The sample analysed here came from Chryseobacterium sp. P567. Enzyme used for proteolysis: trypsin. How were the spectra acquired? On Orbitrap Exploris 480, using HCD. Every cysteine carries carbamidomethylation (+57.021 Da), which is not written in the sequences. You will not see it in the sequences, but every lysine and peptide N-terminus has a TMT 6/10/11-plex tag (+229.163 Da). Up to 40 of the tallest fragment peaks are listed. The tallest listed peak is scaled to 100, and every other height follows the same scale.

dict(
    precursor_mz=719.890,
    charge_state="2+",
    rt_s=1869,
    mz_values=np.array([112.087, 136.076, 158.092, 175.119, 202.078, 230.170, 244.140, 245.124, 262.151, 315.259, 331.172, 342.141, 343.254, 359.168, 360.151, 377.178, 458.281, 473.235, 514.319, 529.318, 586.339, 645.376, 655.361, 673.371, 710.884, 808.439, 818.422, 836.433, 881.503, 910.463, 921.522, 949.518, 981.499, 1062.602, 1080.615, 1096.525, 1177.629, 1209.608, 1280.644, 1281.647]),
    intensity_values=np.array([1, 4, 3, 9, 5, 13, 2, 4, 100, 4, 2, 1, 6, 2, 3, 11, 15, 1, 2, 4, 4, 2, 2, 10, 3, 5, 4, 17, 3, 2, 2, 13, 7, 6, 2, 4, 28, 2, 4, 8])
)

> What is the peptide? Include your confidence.
LDAGSYILN[Deamidated]SR
Confidence: very high, 99%
Other contenders: none close

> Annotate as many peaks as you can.
112.087 [imm R-NH3], 136.076 [imm Y], 158.092 [y1-NH3], 175.119 [y1], 230.170 [whole tag], 244.140 [y2-H2O], 245.124 [y2-NH3], 262.151 [y2], 315.259 [a1], 343.254 [b1], 359.168 [y3-H2O], 360.151 [y3-NH3], 377.178 [y3], 458.281 [b2], 473.235 [y4-NH3], 529.318 [b3], 586.339 [b4], 645.376 [a5], 655.361 [b5-H2O], 673.371 [b5], 710.884 [p-H2O^2], 808.439 [a6], 818.422 [b6-H2O], 836.433 [b6], 910.463 [y8], 921.522 [a7], 949.518 [b7], 981.499 [y9], 1062.602 [b8], 1096.525 [y10], 1177.629 [b9]

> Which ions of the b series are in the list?
b1, b2, b3, b4, b5, b6, b7, b8 and b9.

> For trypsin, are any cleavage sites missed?
None present.

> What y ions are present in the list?
y1, y2, y3, y8, y9 and y10.

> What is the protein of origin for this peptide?
Elongation factor G (fusA, A0A411DNN3, Chryseobacterium indologenes), residues 347 to 357.